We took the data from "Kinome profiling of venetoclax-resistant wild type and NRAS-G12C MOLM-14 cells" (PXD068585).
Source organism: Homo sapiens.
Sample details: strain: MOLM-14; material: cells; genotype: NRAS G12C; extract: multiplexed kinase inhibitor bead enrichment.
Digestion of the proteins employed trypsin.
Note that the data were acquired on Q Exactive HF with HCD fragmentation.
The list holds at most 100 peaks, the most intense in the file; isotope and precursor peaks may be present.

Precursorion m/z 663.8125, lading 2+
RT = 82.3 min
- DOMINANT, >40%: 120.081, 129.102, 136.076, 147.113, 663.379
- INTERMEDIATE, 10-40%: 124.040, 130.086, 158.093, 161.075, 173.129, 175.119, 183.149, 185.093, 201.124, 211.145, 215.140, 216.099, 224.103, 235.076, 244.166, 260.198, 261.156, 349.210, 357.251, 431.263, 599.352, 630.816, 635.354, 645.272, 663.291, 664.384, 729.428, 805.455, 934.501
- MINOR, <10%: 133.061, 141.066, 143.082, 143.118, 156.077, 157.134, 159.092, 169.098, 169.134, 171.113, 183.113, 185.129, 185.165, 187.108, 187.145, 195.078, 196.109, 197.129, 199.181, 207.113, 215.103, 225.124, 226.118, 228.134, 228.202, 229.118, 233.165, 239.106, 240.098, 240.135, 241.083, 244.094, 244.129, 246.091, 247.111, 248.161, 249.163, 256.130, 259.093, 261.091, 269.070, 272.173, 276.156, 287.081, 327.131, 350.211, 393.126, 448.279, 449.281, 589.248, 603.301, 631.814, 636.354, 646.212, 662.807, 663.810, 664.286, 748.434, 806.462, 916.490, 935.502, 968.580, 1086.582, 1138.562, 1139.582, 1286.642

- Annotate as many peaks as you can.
  - 147.113: y1 +K
- 261.156: y2 +N
- 431.263: y4 +GI
- 635.354: y6 +GF
- 748.434: y7 +I
- 805.455: y8 +G
- 934.501: y9 +E
- 1138.562: y11 +GM[Oxidation]
- 246.091: b3 +GMG
- 393.126: b4 +M[Oxidation]
- 129.102: y1-18
- 130.086: y1-17
- 244.129: y2-17
- 916.490: y9-18
- 161.075: a2
- 631.814: precursor-64^2+
- 663.810: precursor^2+
- 228.134: int GIG
- 120.081: F immonium
- 636.354: y6 M+1
- 806.462: y8 M+1
- 935.502: y9 M+1

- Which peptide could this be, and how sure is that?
  GMGM[Oxidation]EGIGFGINK
Probability correct: 98%

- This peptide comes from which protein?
  Heterogeneous nuclear ribonucleoprotein M (HNRNPM, P52272), residues 333 to 345.

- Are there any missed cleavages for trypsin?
  Zero.

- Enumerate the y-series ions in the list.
  y1, y2, y4, y6, y7, y8, y9 and y11.

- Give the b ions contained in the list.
  b3 and b4.